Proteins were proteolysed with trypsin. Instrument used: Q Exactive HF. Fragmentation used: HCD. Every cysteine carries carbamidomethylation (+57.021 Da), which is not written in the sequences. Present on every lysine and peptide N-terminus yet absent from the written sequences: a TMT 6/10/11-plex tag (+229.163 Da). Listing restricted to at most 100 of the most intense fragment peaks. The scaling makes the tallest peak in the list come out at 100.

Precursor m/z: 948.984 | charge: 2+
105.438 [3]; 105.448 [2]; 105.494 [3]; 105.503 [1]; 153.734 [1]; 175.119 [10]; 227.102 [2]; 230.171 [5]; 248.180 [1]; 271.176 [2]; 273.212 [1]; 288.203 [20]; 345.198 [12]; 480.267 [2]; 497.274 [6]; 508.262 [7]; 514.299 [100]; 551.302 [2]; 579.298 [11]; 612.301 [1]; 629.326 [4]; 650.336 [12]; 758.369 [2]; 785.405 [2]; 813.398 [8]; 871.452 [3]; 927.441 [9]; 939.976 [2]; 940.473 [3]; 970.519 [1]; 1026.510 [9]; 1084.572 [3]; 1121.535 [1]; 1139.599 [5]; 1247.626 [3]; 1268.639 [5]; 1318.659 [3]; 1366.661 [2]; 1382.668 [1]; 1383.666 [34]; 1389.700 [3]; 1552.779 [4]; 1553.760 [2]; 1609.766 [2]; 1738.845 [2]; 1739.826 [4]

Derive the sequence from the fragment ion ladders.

Taking the precursor at m/z 948.984 with its charge of 2+, we get a neutral mass of 1895.953 Da.

Reading from the C-terminal end, the y series starts at water plus a proton (19.018):
y1 175.119: +156.101 = R
y2 288.203: +113.084 = L/I
y4 514.299: +226.096 = possibly E + P (order not shown)
y5 629.326: +115.027 = D
y6 758.369: +129.043 = E
y7 871.452: +113.083 = L/I
y8 970.519: +99.067 = V
y9 1084.572: +114.053 = N
y10 1247.626: +163.054 = Y
y11 1318.659: +71.033 = A
y12 1389.700: +71.041 = A
y13 1552.779: +163.079 = Y
Subtract the last y ion from the whole peptide (MH+): 344.18 = D with the terminal +229.16

The b series goes from the N-terminus, and its starting value is a proton (1.007):
b1 345.198: +344.191 = D with the terminal +229.16
b2 508.262: +163.064 = Y
b3 579.298: +71.036 = A
b4 650.336: +71.038 = A
b5 813.398: +163.062 = Y
b6 927.441: +114.043 = N
b7 1026.510: +99.069 = V
b8 1139.599: +113.089 = L/I
b9 1268.639: +129.040 = E
b10 1383.666: +115.027 = D
b12 1609.766: +226.100 = possibly E + P (order not shown)
MH+ - H2O - last b ion: 269.18 = possibly L/I + R (order not shown)

Result: DYAAYNVLED{226.100}LR, incomplete where a mass is shown. L stands for leucine or isoleucine, which have the same mass.

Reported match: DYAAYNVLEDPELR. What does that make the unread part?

226.100: PE, 226.095 by calculation
Calculated mass 1895.947 Da; observed 1895.953 Da.

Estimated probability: 0.99
Matched peaks: [(175.119, "y1"), (288.203, "y2"), (514.299, "y4"), (629.326, "y5"), (758.369, "y6"), (871.452, "y7"), (970.519, "y8"), (1084.572, "y9"), (1247.626, "y10"), (1318.659, "y11"), (1389.700, "y12"), (1552.779, "y13"), (345.198, "b1"), (508.262, "b2"), (579.298, "b3"), (650.336, "b4"), (813.398, "b5"), (927.441, "b6"), (1026.510, "b7"), (1139.599, "b8"), (1268.639, "b9"), (1383.666, "b10"), (1609.766, "b12"), (271.176, "y2-17"), (497.274, "y4-17"), (612.301, "y5-17"), (480.267, "a2"), (551.302, "a3"), (785.405, "a5"), (939.976, "precursor-18^2"), (940.473, "precursor-17^2"), (227.102, "int PE"), (230.171, "tag ion")]